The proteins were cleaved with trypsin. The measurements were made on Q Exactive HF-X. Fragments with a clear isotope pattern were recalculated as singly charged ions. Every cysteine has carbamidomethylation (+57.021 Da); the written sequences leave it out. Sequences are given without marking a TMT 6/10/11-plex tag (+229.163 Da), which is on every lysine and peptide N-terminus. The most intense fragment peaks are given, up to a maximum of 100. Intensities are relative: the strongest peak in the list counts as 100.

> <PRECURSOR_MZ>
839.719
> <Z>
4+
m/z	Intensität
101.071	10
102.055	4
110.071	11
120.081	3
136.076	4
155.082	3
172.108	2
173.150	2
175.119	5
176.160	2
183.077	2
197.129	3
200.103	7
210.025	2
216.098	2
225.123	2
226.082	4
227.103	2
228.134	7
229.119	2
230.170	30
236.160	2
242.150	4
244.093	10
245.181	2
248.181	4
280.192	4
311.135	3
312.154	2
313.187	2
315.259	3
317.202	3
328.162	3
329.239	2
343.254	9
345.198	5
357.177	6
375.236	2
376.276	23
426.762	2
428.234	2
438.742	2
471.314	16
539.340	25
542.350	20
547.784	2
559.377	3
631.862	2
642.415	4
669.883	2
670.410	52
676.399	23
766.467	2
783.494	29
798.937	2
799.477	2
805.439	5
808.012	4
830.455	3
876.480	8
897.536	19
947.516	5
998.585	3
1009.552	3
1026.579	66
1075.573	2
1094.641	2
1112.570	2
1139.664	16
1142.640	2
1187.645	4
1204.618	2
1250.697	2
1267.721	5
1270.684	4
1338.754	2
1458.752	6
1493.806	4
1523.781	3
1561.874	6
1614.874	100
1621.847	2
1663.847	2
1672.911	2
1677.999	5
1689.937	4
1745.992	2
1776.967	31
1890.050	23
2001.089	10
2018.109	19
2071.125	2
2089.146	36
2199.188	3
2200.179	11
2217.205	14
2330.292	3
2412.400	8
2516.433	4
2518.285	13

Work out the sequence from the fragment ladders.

The precursor ion (m/z 839.719, charge 4+) has a neutral mass of 3354.847 Da.

We read the y series from the C-terminus, starting from water plus a proton (19.018):
y1 376.276: +357.258 = K(+229.16)
y2 539.340: +163.064 = Y
y3 676.399: +137.059 = H
y4 805.439: +129.040 = E
y5 876.480: +71.041 = A
y6 947.516: +71.036 = A
y7 1075.573: +128.057 = Q
y8 1204.618: +129.045 = E
y9 1561.874: +357.256 = K(+229.16)
y10 1689.937: +128.063 = Q
y11 1776.967: +87.030 = S
y12 1890.050: +113.083 = L/I
y13 2018.109: +128.059 = Q
y14 2089.146: +71.037 = A
y15 2217.205: +128.059 = Q
y16 2330.292: +113.087 = L/I
Spacing between the final y ion and MH+: 1025.56 = a stretch that the mass alone does not identify

The b-ion series, read from the N-terminus, with a start of 1.007 (one proton):
b1 343.254: +342.247 = L/I with the terminal +229.16
b2 471.314: +128.060 = Q
b3 542.350: +71.036 = A
b4 670.410: +128.060 = Q
b5 783.494: +113.084 = L/I
b6 897.536: +114.042 = N
b7 1026.579: +129.043 = E
b8 1139.664: +113.085 = L/I
b9 1267.721: +128.057 = Q
b10 1338.754: +71.033 = A

For the matched peptide, LQAQLNELQAQLSQKEQAAEHYK, the calculated mass is 3354.850 Da. These steps cannot tell L from I.

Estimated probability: 0.99
Peak labels: Q immonium = 101.071, E immonium = 102.055, H immonium = 110.071, Y immonium = 136.076, internal QA-28 = 172.108, internal QA = 200.103, internal SQ = 216.098, internal NE-18 = 226.082, internal LN = 228.134, whole tag = 230.170, internal QL = 242.150, internal NE = 244.093, internal AQL = 313.187, a1 = 315.259, internal QAQ = 328.162, b1 = 343.254, internal LNE = 357.177, y1 = 376.276, y5^2 = 438.742, b2 = 471.314, y2 = 539.340, b3 = 542.350, a4 = 642.415, b4 = 670.410, y3 = 676.399, b5-17 = 766.467, b5 = 783.494, y4 = 805.439, y5 = 876.480, b6 = 897.536, y6 = 947.516, a7 = 998.585, y13^2 = 1009.552, b7 = 1026.579, y7 = 1075.573, b8 = 1139.664, y8 = 1204.618, b9-17 = 1250.697, b9 = 1267.721, b10 = 1338.754, y9 = 1561.874, y10-17 = 1672.911, y10 = 1689.937, y11 = 1776.967, y12 = 1890.050, y13-17 = 2001.089, y13 = 2018.109, y14-18 = 2071.125, y14 = 2089.146, y15-18 = 2199.188, y15-17 = 2200.179, y15 = 2217.205, y16 = 2330.292